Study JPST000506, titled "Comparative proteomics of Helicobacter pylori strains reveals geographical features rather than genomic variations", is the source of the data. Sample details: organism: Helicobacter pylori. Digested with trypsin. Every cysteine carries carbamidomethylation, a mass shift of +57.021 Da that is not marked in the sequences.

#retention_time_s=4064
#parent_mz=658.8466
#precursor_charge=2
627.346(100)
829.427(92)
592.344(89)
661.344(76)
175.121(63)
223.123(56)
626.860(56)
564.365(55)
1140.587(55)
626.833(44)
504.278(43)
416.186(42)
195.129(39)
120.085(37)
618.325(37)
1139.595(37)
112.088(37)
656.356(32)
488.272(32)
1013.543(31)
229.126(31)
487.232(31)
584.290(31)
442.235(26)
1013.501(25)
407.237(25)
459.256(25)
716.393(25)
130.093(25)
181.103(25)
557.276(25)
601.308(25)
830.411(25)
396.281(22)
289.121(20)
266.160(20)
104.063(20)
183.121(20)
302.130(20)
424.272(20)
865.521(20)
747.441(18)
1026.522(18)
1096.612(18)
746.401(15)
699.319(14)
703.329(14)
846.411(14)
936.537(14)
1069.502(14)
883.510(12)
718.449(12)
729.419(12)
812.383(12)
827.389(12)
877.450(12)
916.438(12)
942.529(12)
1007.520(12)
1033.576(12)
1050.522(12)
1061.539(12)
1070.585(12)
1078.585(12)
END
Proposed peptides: {"RM[+15.9949]ALPAPGFNAR": "90%"}
Mods: oxidation on M2
Formula: C57H93N19O15S
Monoisotopic mass: 1315.6819 Da
Precursor error: -2.5 ppm
Measured neutral mass: 1315.679 Da
Order not fixed by the main ion series: R1-M2, P5-A6, P7-A11
Marked peaks:
* 112.088 = Imm-R-NH3
* 175.121 = y_1
* 229.126 = y_2-NH3
* 488.272 = b_4
* 656.356 = b_6
* 661.344 = y_6
* 829.427 = y_8
* 942.529 = y_9
* 1013.543 = y_10
* 1078.585 = b_11-CH4SO